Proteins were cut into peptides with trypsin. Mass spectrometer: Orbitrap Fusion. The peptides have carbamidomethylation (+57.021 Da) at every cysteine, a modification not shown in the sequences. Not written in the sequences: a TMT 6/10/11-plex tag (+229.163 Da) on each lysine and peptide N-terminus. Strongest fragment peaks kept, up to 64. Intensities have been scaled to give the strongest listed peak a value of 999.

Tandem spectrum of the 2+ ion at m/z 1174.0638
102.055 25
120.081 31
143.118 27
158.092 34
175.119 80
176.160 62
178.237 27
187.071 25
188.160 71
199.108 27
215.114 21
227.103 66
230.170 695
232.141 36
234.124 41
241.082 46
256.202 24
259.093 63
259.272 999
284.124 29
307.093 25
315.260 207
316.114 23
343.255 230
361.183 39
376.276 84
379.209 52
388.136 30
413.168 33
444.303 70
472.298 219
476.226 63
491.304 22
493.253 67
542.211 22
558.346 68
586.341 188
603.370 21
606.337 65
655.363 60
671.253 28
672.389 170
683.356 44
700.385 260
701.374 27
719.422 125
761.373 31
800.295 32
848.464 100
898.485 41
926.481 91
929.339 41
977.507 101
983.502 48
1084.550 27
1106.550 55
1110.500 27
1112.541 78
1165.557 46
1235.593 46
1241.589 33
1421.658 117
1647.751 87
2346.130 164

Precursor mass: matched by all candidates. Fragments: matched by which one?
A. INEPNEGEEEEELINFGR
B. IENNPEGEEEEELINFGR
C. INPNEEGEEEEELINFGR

Which one? B, IENNPEGEEEEELINFGR. b and y ions matched to peaks: 17 for A, 20 for B and 16 for C.

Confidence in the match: 99%
Peak assignments: 230.170: whole tag; 700.385: b4; 343.255: b1; 472.298: b2; 315.260: a1; 586.341: b3; 672.389: a4; 719.422: y6; 1421.658: y12; 977.507: y8; 848.464: y7; 926.481: b6; 1647.751: y14; 175.119: y1; 1112.541: b8; 444.303: a2; 558.346: a3; 493.253: y4; 227.103: internal-PE; 606.337: y5; 476.226: y4-NH3; 259.093: internal-EE; 1106.550: y9; 379.209: y3; 983.502: b7; 241.082: internal-EE-H2O; 1165.557: precursor-NH3^2; 1235.593: y10; 683.356: b4-NH3; 898.485: a6; 232.141: y2; 158.092: y1-NH3; 413.168: internal-PEGE; 1241.589: b9; 120.081: imm. F; 388.136: internal-EEE; 284.124: internal-PEG; 671.253: internal-PEGEEE; 199.108: internal-PE-CO; 1084.550: a8; 187.071: internal-EG; 102.055: imm. E; 316.114: internal-EGE; 542.211: internal-PEGEE; 215.114: y2-NH3